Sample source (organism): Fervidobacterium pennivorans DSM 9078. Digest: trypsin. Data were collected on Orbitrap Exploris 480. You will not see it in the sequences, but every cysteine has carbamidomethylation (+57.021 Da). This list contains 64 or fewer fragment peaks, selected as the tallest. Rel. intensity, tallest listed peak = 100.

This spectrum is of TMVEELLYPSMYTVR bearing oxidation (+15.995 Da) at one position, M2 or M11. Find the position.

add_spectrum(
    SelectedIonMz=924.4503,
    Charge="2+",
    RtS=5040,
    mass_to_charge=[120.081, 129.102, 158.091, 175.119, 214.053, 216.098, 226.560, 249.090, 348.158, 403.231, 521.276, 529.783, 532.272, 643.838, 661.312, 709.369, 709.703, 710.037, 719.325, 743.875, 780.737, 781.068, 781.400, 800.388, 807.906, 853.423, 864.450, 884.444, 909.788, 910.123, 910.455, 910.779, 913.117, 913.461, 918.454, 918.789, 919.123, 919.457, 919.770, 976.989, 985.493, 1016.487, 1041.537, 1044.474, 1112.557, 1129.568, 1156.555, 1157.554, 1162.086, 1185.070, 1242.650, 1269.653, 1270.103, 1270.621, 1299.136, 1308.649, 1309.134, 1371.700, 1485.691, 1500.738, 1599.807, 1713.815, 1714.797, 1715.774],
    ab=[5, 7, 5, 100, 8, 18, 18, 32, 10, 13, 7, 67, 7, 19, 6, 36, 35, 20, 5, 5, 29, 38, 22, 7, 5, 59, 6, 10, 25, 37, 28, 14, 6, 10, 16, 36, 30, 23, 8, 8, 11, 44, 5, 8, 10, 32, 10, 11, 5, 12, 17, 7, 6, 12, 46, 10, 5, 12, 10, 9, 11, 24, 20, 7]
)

The residue carrying it is M2: TM[Oxidation]VEELLYPSMYTVR. Fits M2, not M11: y7 at 853.423, y8 at 1016.487 and y9 at 1129.568.

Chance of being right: 99%
Explained peaks:
* 175.119 = y1
* 853.423 = y7
* 1016.487 = y8
* 1129.568 = y9
* 1242.650 = y10
* 1371.700 = y11
* 1500.738 = y12
* 1599.807 = y13
* 249.090 = b2
* 348.158 = b3
* 719.325 = b6
* 158.091 = y1-NH3
* 521.276 = y4-NH3